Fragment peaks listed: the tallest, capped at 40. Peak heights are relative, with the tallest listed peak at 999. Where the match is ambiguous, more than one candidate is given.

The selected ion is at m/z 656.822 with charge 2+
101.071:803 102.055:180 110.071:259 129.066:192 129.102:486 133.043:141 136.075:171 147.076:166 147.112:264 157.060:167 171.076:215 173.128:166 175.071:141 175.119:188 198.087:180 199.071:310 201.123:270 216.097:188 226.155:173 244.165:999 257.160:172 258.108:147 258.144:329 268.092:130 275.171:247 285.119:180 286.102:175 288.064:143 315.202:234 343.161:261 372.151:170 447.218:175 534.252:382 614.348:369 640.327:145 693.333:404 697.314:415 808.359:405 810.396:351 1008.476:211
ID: SSQSLLYSE[+57.0215]NK (0.75); or something unlisted (0.25)
Precursor neutral mass: 1311.629 Da
Ion assignments:
| m/z | ion |
|---|---|
| 101.071 | immonium Q |
| 129.102 | y1-H2O |
| 136.075 | immonium Y |
| 147.076 | a2 |
| 147.112 | y1 |
| 157.060 | b2-H2O |
| 175.071 | b2 |
| 285.119 | b3-H2O |
| 286.102 | b3-NH3 |
| 372.151 | b4-H2O |
| 447.218 | y3 |
| 534.252 | y4 |
| 697.314 | y5 |
| 810.396 | y6 |

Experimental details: The material is from Rattus norvegicus. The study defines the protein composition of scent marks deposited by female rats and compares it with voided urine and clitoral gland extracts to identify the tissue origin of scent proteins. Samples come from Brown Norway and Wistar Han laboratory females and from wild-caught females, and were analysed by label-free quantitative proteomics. Sample conditions: method: nanoLC-MS/MS, data-dependent acquisition, label-free. Enzyme used for proteolysis: trypsin.